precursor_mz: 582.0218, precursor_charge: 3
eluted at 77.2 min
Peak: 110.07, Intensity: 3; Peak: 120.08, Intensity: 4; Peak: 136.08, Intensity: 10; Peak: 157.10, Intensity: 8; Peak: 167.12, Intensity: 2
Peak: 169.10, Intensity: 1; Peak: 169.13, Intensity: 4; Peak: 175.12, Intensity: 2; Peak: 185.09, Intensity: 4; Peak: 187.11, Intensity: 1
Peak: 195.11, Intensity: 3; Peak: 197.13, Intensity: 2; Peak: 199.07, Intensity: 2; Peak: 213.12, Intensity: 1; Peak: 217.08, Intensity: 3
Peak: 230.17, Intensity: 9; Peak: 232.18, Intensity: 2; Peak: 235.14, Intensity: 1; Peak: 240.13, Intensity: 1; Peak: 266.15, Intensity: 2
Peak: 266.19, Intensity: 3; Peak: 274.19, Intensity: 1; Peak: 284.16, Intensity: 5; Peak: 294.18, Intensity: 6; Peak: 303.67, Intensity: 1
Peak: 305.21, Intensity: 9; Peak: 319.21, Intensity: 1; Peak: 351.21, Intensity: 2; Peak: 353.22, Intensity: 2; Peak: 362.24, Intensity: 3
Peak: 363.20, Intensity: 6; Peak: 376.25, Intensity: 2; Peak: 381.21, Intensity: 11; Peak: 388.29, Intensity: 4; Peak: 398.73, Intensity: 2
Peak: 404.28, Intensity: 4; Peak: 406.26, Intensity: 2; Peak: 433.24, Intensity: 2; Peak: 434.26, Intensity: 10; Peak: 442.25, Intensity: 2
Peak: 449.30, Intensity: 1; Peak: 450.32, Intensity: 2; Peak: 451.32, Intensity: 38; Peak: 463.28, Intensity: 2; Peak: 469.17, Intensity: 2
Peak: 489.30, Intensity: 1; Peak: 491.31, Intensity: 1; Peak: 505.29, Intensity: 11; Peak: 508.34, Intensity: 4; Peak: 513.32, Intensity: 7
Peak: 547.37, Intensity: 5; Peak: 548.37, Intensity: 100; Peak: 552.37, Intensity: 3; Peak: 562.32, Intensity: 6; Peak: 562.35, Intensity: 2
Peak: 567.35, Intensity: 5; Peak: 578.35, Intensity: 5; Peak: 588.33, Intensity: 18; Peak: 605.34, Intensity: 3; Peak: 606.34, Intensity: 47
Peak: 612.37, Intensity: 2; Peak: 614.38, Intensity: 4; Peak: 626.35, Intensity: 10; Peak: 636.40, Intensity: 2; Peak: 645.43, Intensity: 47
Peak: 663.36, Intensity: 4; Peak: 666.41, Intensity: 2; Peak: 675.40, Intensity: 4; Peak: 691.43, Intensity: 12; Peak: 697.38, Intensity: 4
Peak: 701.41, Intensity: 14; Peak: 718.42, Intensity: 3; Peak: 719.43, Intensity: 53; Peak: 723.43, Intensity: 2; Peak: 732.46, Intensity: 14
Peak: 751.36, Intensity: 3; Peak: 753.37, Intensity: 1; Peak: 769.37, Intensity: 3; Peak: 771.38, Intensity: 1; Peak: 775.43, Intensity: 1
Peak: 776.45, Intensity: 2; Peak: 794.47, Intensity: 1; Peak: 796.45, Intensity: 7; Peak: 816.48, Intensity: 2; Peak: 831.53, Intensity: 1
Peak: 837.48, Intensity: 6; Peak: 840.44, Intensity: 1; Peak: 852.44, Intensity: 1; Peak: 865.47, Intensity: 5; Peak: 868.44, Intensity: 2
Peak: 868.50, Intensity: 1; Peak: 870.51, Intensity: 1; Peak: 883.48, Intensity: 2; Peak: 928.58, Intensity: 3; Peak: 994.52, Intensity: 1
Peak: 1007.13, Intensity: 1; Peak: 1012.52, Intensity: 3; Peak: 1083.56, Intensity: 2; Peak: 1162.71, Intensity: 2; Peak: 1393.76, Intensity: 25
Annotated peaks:
157.10: internal-SP-CO
167.12: internal-PP-CO
169.10: internal-VS-H2O
169.13: internal-PV-CO
185.09: internal-SP
187.11: internal-VS
195.11: internal-PP
197.13: internal-PV
266.15: internal-PVS-H2O
284.16: internal-PVS
294.18: internal-PPV
305.21: intact tag
381.21: internal-PPVS
406.26: a1
434.26: b1
451.32: y1
505.29: b2
513.32: y7^2
548.37: y2
578.35: a3
588.33: b3-H2O
606.34: b3
645.43: y3
691.43: a4
701.41: b4-H2O
719.43: b4
732.46: y4
816.48: b5
831.53: y5
928.58: y6
Best candidate: (+304.21)-EATLPPVSPPK(+304.21), confident, 99%
Mods: a TMTpro tag on the N-terminus and a TMTpro tag on K11 | Formula: C68[13C]14H136N14[15N]4O22 | Theoretical neutral mass: 1743.0428 Da | Precursor error: +0.5 ppm | Cleavages seen: 10 of 10 | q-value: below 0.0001 | Source protein: Eukaryotic translation initiation factor 4 gamma 1 (Eif4g1, Q6NZJ6) | Residues: 1224-1234 | Order not shown by the fragments: none
Probable second peptide in the scan: (+304.21)-ASYAVSEAIPK(+304.21), charge 3, m/z 582.01; its peaks: b2 463.28, b3 626.35, b4 697.38, b5 796.45, b6 883.48, b7 1012.52, b8 1083.56

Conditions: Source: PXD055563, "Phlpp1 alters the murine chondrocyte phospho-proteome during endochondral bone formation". Origin (species): Mus musculus. Sample details: material: chondrocytes; extract: total protein (unenriched); fraction: 06. Proteins were subjected to digestion with trypsin. The spectra were recorded on Orbitrap Fusion Lumos.